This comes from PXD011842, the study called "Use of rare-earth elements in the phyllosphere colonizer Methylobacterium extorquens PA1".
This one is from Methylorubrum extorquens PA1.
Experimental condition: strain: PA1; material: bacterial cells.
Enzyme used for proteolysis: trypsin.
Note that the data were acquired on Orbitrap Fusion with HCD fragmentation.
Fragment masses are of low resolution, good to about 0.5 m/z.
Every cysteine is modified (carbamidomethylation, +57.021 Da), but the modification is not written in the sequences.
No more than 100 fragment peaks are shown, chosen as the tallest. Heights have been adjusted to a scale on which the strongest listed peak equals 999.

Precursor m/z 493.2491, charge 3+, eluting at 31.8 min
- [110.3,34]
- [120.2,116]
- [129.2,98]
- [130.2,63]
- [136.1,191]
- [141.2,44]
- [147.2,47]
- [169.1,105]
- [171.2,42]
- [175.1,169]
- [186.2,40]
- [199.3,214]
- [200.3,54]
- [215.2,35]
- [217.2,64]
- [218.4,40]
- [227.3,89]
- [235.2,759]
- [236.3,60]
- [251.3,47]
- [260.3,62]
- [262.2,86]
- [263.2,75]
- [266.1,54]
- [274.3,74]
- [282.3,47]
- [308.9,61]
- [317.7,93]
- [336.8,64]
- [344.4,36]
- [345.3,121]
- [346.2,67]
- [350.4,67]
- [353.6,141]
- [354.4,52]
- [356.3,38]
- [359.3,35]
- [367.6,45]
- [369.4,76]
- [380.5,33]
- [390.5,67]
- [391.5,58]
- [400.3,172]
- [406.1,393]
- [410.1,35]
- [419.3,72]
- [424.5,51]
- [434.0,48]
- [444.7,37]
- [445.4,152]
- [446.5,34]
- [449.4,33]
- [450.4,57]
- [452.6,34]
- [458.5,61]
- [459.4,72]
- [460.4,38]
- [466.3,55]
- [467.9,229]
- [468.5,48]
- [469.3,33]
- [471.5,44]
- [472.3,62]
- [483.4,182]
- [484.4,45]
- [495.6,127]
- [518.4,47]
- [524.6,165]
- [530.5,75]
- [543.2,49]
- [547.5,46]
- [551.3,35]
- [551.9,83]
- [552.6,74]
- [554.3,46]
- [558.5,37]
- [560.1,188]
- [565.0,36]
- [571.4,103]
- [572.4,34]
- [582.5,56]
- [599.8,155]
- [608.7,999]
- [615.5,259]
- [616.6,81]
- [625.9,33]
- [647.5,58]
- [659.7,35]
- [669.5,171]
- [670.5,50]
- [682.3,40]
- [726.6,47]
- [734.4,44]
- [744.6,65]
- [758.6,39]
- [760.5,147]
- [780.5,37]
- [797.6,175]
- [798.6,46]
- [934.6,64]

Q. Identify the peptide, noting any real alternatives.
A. {"DFPALHQSVNGHR": "99%"}

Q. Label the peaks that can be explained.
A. H immonium at 110.3, F immonium at 120.2, y1 at 175.1, a2 at 235.2, y3 at 369.4, y8++ at 467.9, y4 at 483.4, y4 M+1 at 484.4, y9++ at 524.6, y10++ at 560.1, y5 at 582.5, y11++ at 608.7, y6 at 669.5, y6 M+1 at 670.5, y7 at 797.6, y7 M+1 at 798.6, y8 at 934.6

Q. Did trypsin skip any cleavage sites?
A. Count: 0.

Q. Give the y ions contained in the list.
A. y1, y3, y4, y5, y6, y7, y8, y9, y10 and y11.

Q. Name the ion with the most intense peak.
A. The peak at m/z 608.7 belongs to y11++, i.e. the last 11 residues (PALHQSVNGHR), charge 2+.